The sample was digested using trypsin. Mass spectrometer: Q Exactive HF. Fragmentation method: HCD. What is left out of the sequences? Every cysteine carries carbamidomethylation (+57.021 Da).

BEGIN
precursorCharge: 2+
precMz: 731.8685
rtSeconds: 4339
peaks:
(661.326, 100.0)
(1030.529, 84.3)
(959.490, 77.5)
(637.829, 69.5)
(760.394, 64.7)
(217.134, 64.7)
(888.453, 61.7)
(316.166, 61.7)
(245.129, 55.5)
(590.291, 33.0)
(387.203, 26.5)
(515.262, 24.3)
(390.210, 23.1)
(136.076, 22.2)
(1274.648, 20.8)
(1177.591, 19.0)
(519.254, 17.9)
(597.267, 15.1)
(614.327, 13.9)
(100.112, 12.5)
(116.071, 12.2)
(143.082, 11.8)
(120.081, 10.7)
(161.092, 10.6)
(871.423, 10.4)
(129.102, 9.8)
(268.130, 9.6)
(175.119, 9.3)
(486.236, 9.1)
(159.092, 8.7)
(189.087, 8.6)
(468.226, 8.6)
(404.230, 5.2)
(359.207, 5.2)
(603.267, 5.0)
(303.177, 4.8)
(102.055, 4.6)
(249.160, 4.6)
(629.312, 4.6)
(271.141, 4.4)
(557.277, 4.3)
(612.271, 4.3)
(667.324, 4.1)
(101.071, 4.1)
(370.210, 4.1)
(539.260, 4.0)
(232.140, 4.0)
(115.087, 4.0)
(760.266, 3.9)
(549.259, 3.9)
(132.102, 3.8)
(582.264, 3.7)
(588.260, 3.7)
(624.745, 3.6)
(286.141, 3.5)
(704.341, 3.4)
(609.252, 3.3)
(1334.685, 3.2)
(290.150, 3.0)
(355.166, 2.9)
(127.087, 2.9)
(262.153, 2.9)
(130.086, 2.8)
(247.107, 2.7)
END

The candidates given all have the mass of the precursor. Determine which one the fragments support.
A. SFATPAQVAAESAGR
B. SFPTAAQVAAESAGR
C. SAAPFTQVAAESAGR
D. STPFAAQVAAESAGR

The answer is D.

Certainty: 0.99
Fragment ions: 661.326 is y7+, 1030.529 is y11+, 959.490 is y10+, 637.829 is y13++, 760.394 is y8+, 217.134 is internal PF-CO, 888.453 is y9+, 316.166 is internal PFA, 245.129 is internal PF, 590.291 is y6+, 387.203 is internal PFAA, 515.262 is internal PFAAQ, 390.210 is y4+, 1274.648 is y13+, 1177.591 is y12+, 519.254 is y5+, 614.327 is internal PFAAQV, 143.082 is internal AA, 120.081 is immonium F, 161.092 is a2+, 871.423 is y9-NH3+, 268.130 is b3-H2O+, 175.119 is y1+, 486.236 is b5-H2O+, 189.087 is b2+, 303.177 is y3+, 102.055 is immonium E, 629.312 is y13-NH3++, 271.141 is internal AAQ, 557.277 is b6-H2O+, 101.071 is immonium Q, 370.210 is internal AAQV, 232.140 is y2+, 115.087 is internal AA-CO, 286.141 is b3+, 290.150 is internal FAA